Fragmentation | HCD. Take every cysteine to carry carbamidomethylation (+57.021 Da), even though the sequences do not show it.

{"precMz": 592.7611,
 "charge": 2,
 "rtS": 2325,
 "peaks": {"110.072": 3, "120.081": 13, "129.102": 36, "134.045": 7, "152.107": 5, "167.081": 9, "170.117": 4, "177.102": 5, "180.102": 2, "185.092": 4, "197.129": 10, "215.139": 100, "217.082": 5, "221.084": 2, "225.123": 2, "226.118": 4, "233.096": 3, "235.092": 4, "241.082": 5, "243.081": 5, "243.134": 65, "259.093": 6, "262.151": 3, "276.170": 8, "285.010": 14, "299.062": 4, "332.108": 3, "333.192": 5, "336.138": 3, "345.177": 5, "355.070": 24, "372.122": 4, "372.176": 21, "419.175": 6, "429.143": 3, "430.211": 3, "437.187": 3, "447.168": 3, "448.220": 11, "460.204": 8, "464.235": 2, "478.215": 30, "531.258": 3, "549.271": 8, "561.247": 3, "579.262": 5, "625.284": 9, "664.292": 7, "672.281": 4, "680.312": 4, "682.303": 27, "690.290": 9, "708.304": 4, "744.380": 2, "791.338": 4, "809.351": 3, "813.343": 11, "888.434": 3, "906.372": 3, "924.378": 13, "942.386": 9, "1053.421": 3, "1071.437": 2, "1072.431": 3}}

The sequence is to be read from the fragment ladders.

At charge 2+, a precursor m/z of 592.7611 gives a neutral mass of 1183.508 Da.

y series | from C-terminus | start H2O + H+ (19.018):
y1 134.045: +115.027 = D
y2 235.092: +101.047 = T
y4 478.215: +243.123 = tentatively D + K, or R + S, order unknown
y5 625.284: +147.069 = F
y6 682.303: +57.019 = G
y7 813.343: +131.040 = M
y8 942.386: +129.043 = E
y9 1071.437: +129.051 = E
Gap from the last y ion to MH+: 113.08 = L/I

Here is the b series, read from the N-terminus and starting from a proton (1.007):
b2 243.134: +242.127 = tentatively E + L/I, or K + N, order unknown
b3 372.176: +129.042 = E

From these steps alone: LEEMGF[243.123 Da]TD. I and L are not distinguished.

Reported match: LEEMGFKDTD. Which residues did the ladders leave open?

243.123 = KD (calculated 243.122)
Total: 1183.507 Da calculated, 1183.508 Da from the precursor.

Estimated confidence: 99%
Fragment assignments: y1 = 134.045, y2 = 235.092, y4 = 478.215, y5 = 625.284, y6 = 682.303, y7 = 813.343, y8 = 942.386, y9 = 1071.437, b2 = 243.134, b3 = 372.176, y2-18 = 217.082, y3-18 = 332.108, y4-18 = 460.204, y6-18 = 664.292, y8-18 = 924.378, y9-18 = 1053.421, b2-18 = 225.123, a2 = 215.139, int(EE-18) = 241.082, int(EE) = 259.093, int(FK) = 276.170, int(GFK) = 333.192, int(MGF) = 336.138, int(KDT) = 345.177, int(GFKD) = 448.220, int(MGFK) = 464.235, Imm-F = 120.081, y9 13C = 1072.431